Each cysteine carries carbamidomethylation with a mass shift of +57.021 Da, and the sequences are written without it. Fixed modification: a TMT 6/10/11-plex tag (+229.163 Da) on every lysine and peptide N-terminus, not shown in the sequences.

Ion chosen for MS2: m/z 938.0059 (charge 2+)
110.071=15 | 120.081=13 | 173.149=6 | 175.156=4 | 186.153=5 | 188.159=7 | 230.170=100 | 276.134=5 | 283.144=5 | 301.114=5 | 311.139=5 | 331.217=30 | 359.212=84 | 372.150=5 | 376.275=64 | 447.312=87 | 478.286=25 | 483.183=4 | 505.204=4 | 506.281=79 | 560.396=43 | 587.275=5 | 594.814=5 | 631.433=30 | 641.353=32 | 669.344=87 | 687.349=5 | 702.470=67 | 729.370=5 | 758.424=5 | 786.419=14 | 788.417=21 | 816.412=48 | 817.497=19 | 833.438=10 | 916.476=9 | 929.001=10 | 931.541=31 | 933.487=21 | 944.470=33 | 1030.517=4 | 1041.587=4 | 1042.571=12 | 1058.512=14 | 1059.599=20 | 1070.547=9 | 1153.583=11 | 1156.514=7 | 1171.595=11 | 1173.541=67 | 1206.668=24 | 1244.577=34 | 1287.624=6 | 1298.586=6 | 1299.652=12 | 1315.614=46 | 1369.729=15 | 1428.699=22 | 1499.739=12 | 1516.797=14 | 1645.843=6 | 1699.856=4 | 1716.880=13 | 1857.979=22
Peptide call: EFYFQNDAAIAK [high]
Elemental formula: C82[13C]8H133N17[15N]2O24
Precursor mass error: -0.4 ppm
Bond coverage: 11 of 11
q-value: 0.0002
Source protein: Sulfur carrier protein FdhD (fdhD, P64120)
Position in protein: 112-123
Organism: Staphylococcus aureus
Measured neutral mass: 1873.997 Da
Residues whose order the peaks leave open: none
What each peak is: Imm-F at 120.081, tag ion at 230.170, internal-FQ at 276.134, internal-FY-CO at 283.144, internal-NDA at 301.114, internal-FY at 311.139, a(1) at 331.217, b(1) at 359.212, internal-NDAA at 372.150, y(1) at 376.275, y(2) at 447.312, a(2) at 478.286, internal-FQND at 505.204, b(2) at 506.281, y(3) at 560.396, y(4) at 631.433, a(3) at 641.353, b(3) at 669.344, y(5) at 702.470, a(4) at 788.417, b(4) at 816.412, y(6) at 817.497, a(5) at 916.476, precursor-H2O^2+ at 929.001, y(7) at 931.541, b(5) at 944.470, a(6) at 1030.517, y(8)-H2O at 1041.587, y(8)-NH3 at 1042.571, b(6) at 1058.512, y(8) at 1059.599, b(7)-NH3 at 1156.514, b(7) at 1173.541, y(9) at 1206.668, b(8) at 1244.577, a(9) at 1287.624, b(9)-NH3 at 1298.586, b(9) at 1315.614, y(10) at 1369.729, b(10) at 1428.699, b(11) at 1499.739, y(11) at 1516.797

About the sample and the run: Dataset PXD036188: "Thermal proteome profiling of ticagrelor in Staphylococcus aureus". Organism: Staphylococcus aureus. Cells or lysate treated with ticagrelor doses, heated across a temperature range; soluble protein collected, processed by modified SP3, trypsin-digested, TMT-labelled, analysed by shotgun LC-MS/MS on a Q Exactive Orbitrap. The sample: tmt mix: ticagrelor doses and temperatures (2D thermal proteome profiling). Enzymatic digestion was performed using trypsin. Mass spectrometer: Q Exactive.